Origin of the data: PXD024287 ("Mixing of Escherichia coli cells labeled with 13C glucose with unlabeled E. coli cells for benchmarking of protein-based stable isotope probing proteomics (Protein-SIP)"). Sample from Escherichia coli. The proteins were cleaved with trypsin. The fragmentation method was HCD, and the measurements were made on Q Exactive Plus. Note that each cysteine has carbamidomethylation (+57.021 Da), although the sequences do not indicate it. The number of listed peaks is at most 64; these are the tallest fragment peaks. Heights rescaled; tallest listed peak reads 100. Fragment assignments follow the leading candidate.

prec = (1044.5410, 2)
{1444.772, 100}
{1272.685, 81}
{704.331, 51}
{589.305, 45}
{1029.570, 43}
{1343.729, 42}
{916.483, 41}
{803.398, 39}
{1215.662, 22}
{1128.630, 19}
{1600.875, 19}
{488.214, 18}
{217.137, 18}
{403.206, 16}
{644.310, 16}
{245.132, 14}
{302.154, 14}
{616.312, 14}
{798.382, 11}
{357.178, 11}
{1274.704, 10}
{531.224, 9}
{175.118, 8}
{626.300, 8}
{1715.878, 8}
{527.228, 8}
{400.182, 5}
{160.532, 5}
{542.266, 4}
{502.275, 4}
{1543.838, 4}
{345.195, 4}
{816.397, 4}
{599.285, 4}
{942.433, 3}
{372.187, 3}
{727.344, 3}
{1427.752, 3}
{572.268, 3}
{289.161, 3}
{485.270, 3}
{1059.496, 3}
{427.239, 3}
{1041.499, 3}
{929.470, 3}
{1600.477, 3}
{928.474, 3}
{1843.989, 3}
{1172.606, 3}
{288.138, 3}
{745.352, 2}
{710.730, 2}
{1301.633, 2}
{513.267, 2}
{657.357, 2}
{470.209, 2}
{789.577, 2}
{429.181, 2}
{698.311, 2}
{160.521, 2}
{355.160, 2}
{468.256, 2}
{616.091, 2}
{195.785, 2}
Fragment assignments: 175.118 -> y1+ +R, 289.161 -> y2+ +N, 403.206 -> y3+ +N, 502.275 -> y4+ +V, 589.305 -> y5+ +S, 704.331 -> y6+ +D, 803.398 -> y7+ +V, 916.483 -> y8+ +L, 1029.570 -> y9+ +L, 1128.630 -> y10+ +V, 1215.662 -> y11+ +S, 1272.685 -> y12+ +G, 1343.729 -> y13+ +A, 1444.772 -> y14+ +T, 1543.838 -> y15+ +V, 1600.875 -> y16+ +G, 1715.878 -> y17+ +D, 245.132 -> b2+ +ML, 302.154 -> b3+ +G, 488.214 -> b5+ +AD, 644.310 -> b7+ +GV, 745.352 -> b8+ +T, 816.397 -> b9+ +A, 1059.496 -> b12+ +GSV, 1172.606 -> b13+ +L, 572.268 -> y5-NH3+, 1427.752 -> y14-NH3+, 470.209 -> b5-H2O+, 527.228 -> b6-H2O+, 626.300 -> b7-H2O+, 727.344 -> b8-H2O+, 798.382 -> b9-H2O+, 942.433 -> b11-H2O+, 1041.499 -> b12-H2O+, 217.137 -> a2+, 616.312 -> a7+, 357.178 -> LGAD internal
Assignment: MLGADGVTAGSVLLVDSVNNR, 0.99
Modified residues: none | Elemental formula: C87H150N26O31S | Theoretical neutral mass: 2087.0681 Da | Mass error: -0.3 ppm | Backbone bonds with an ion: 19 of 20 | Protein match: Penicillin-binding protein activator LpoB (lpoB, P0AB39) | Residues: 91-111 | Organism: Escherichia coli | Neutral mass: 2087.067 Da | Stretches of unproven order: M1-L2